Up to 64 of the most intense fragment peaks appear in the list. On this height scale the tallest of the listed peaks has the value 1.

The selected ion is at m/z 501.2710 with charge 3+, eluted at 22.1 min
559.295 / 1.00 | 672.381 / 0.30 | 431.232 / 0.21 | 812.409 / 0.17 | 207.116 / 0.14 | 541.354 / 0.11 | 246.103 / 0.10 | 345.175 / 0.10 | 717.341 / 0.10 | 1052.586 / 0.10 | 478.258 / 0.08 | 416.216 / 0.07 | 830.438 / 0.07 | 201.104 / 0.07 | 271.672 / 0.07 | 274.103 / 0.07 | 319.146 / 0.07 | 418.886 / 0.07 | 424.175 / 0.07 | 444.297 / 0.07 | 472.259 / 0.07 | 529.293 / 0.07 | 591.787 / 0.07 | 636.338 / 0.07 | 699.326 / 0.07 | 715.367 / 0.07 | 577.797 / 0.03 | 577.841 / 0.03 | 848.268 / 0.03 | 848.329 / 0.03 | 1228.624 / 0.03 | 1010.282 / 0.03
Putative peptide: ASDVVGSTLLGAANAR (prob. 90%)
Modifications: none
Elemental formula: C62H108N20O23
Theoretical neutral mass: 1500.7896 Da
Error: +1.0 ppm
Fragment matches: 274.103 [b3]; 345.175 [internal VGST]; 431.232 [y4]; 559.295 [y6]; 672.381 [y7]; 699.326 [b8-H2O]; 717.341 [b8]; 812.409 [b9-H2O]; 830.438 [b9]

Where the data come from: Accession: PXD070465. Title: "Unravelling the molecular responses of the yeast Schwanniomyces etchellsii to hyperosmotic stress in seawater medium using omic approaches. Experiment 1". Sample details: organism: Schwanniomyces etchellsii; strain: CECT 11406; material: yeast cells. The proteins had been digested by trypsin. Tandem mass spectra were obtained on TripleTOF 6600+.